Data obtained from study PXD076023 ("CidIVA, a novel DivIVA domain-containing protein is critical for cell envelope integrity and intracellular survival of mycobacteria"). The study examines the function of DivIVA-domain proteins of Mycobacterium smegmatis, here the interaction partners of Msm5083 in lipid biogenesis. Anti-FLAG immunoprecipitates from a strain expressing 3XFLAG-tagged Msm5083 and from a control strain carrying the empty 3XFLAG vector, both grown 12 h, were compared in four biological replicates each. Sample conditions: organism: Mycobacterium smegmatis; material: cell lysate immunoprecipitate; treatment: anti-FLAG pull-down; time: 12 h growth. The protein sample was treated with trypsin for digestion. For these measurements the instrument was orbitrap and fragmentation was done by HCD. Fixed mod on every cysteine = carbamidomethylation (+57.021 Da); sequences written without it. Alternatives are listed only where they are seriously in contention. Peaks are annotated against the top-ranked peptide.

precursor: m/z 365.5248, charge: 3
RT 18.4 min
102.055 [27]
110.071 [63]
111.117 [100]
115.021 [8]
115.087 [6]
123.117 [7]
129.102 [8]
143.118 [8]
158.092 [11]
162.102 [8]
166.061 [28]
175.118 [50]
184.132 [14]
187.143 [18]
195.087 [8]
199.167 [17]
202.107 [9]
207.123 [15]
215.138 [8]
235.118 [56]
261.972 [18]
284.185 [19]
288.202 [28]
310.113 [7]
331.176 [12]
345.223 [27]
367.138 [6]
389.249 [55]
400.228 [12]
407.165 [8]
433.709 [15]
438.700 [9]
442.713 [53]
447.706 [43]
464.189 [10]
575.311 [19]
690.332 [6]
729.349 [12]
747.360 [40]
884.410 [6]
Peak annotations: 175.12 y_1, 288.20 y_2, 389.25 y_3, 575.31 y_5, 690.33 y_6, 747.36 y_7, 884.41 y_8, 442.71 y_8(2+), 158.09 y_1-NH3, 729.35 y_7-H2O, 433.71 y_8-H2O(2+), 187.14 internal-TI-CO, 195.09 internal-HG, 207.12 internal-PH-CO, 215.14 internal-TI, 235.12 internal-PH, 310.11 internal-HGN(+0.98), 367.14 internal-HGN(+0.98)G, 407.17 internal-PHGN(+0.98), 464.19 internal-PHGN(+0.98)G, 102.06 E immonium, 110.07 H immonium
Peptide: LPHGN(+0.98)GETIR
Estimated probability: 0.99
Molecular formula: C46H75N15O16; Precursor error: +0.9 ppm; Bonds covered: 7 of 9; Neutral mass: 1093.553 Da